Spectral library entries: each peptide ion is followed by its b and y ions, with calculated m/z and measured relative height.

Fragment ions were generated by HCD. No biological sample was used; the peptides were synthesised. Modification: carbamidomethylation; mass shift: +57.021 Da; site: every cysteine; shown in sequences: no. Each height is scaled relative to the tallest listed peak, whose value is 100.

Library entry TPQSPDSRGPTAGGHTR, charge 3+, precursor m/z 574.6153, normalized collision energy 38
[
548.78|100 y11²⁺
698.34|78 y14²⁺
654.82|52 y13²⁺
762.37|46 y15²⁺
699.35|17 y7
853.43|15 y9
175.12|10 y1
527.27|9 y5
606.30|8 y12²⁺
810.90|8 y16²⁺
199.11|8 b2
598.31|7 y6
796.41|6 y8
414.20|4 b4
327.17|3 b3
276.17|2 y2
505.27|2 y10²⁺
723.84|2 b15²⁺
470.25|2 y4
413.23|1 y3
626.28|1 b6
427.22|1 y9²⁺
264.14|1 y5²⁺
398.71|1 y8²⁺
299.66|1 y6²⁺
926.43|1 b9
1195.57|1 b12
]

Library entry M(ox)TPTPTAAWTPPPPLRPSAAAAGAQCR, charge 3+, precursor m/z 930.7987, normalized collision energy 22
[
858.95|100 y17²⁺
909.48|51 y18²⁺
1172.60|44 y23²⁺
1271.65|40 y25²⁺
249.09|30 b2
1002.52|28 y19²⁺
1038.03|19 y20²⁺
447.19|15 b4
1074.49|15 b10
810.43|9 y16²⁺
1073.55|8 y21²⁺
973.44|7 b9
787.37|5 b8
716.33|4 b7
761.90|4 y15²⁺
866.45|4 b16²⁺
1223.13|2 y24²⁺
1059.50|2 y11
713.37|2 y14²⁺
645.29|2 b6
608.30|2 y12²⁺
]

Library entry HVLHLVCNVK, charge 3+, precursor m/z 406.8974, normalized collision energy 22
[
487.28|100 b4
619.32|82 y5
520.25|65 y4
244.14|57 b4²⁺
300.68|41 b5²⁺
350.22|31 b3
732.41|30 y6
541.31|26 y9²⁺
147.11|23 y1
366.71|22 y6²⁺
491.78|21 y8²⁺
430.23|14 b7²⁺
536.79|14 b9²⁺
237.13|14 b2
435.24|13 y7²⁺
600.36|12 b5
699.43|5 b6
360.22|5 y3
246.18|4 y2
973.50|4 b8
310.17|4 y5²⁺
859.46|1 b7
869.47|1 y7
]